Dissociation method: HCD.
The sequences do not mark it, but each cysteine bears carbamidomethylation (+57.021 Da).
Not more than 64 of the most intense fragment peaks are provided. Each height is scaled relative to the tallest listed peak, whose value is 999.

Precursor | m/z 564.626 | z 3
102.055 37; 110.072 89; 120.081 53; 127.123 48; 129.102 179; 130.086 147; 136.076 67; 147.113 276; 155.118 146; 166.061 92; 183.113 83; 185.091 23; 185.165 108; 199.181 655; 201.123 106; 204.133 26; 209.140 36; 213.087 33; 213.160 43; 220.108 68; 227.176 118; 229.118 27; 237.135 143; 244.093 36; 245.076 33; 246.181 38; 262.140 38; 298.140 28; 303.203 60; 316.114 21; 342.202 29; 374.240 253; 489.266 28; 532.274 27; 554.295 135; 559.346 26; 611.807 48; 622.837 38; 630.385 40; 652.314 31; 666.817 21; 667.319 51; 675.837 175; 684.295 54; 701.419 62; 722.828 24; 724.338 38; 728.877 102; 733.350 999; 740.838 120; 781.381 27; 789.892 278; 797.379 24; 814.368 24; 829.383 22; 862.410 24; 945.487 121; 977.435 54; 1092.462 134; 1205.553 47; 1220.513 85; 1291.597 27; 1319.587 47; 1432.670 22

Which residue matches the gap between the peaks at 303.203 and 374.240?
Gap 71.037: alanine (A), residue mass 71.037.

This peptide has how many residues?
15 amino acid residues.

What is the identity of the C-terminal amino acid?
Lysine, written K.

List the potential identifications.
LIDQDARDLYDAGVK, probability 99%

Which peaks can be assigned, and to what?
- y1-18, 129.102
- y1-17, 130.086
- imm. Y, 136.076
- y1, 147.113
- a2, 199.181
- internal ID-28, 201.123
- b2, 227.176
- internal ID, 229.118
- internal DQ, 244.093
- y2, 246.181
- y3, 303.203
- b3, 342.202
- y4, 374.240
- y5, 489.266
- y10^2, 554.295
- y11^2, 611.807
- y12-17^2, 667.319
- y12^2, 675.837
- y13-18^2, 724.338
- y13^2, 733.350
- y14-17^2, 781.381
- y14^2, 789.892

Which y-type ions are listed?
y1, y2, y3, y4, y5, y10, y11, y12, y13 and y14.

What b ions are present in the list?
b2 and b3.